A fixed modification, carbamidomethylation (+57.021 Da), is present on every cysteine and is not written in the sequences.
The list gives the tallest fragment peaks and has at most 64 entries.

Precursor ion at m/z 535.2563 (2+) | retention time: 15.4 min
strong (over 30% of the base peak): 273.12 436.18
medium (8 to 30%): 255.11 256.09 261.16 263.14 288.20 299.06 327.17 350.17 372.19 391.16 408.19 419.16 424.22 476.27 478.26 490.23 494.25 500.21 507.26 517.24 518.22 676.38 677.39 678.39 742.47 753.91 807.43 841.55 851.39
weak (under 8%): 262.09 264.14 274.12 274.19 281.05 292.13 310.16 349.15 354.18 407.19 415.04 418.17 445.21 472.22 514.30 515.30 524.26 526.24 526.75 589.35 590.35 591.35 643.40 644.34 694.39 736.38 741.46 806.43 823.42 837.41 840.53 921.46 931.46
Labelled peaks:
507.26: y4
736.38: y6
851.39: y7
526.24: prec-H2O^2
526.75: prec-NH3^2
Putative peptide: AFDTQFQGR (prob. 90%)
Mods: none
Chemical formula: C47H68N14O15
Precursor mass error: -0.8 ppm
Bond coverage: 3 of 8
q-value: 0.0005
Observed mass: 1068.498 Da
Residues whose order the peaks leave open: A1-F2, T4-Q5, F6-R9

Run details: Material from Myxococcus xanthus was analysed. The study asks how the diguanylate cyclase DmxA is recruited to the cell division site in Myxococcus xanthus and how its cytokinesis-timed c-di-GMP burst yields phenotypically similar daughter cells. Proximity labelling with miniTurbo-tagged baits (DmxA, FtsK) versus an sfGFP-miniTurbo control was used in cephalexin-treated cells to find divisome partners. Sample details: material: cells; treatment: biotin 100 µM and cephalexin 35 µg/ml; time: 4 h; medium: 1% CTT liquid medium; extract: streptavidin enrichment of biotinylated proteins, on-bead tryptic digest. enzyme=trypsin. Which instrument and fragmentation? Orbitrap Exploris 480 and HCD.